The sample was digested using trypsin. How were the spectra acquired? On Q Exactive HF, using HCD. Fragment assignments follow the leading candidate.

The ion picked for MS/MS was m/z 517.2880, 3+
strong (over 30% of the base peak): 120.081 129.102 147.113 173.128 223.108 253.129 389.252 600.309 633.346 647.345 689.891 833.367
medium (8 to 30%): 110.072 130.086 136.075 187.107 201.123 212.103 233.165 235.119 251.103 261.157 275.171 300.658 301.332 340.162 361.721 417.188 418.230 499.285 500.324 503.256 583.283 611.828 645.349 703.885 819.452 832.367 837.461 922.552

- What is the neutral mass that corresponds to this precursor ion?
  With 1.00728 as the proton mass, (m/z − 1.00728) × 3 = 1548.842 Da.

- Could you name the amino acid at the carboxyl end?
  The residue is lysine (K).

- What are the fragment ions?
  m/z 120.081: imm. F
m/z 600.309: y5
m/z 147.113: y1
m/z 633.346: b5-H2O
m/z 129.102: y1-H2O
m/z 130.086: y1-NH3
m/z 837.461: b7
m/z 300.658: y5++
m/z 819.452: b7-H2O
m/z 233.165: a2
m/z 136.075: imm. Y
m/z 261.157: b2
m/z 645.349: b11++
m/z 503.256: y4
m/z 583.283: y5-NH3
m/z 340.162: internal-PNQ

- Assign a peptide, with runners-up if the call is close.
  * FLARYVSLPNQNK | 99%